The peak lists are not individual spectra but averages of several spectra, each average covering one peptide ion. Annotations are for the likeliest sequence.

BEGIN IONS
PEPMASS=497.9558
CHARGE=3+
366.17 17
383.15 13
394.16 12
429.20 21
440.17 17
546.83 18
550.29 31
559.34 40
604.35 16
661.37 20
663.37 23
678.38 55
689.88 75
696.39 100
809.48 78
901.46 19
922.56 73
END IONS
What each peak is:
ion	m/z
internal-HID	366.17
b4-NH3+	383.15
b5-NH3+	440.17
y10++	546.83
y5+	559.34
y11++	604.35
y12++	661.37
y6-H2O+	678.38
y13++	689.88
y6+	696.39
y7+	809.48
y8+	922.56
Interpretation: LGNDGILLHIDLAK
Chance of being right: 99%
Next best: n/a
Elemental formula: C67H114N18O20
Monoisotopic mass: 1490.8457 Da
Explained intensity: 83%
Residues whose order the peaks leave open: G5-I6, I10-K14

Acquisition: Species of origin: Zea mays. The technique used to fragment the peptides was CID.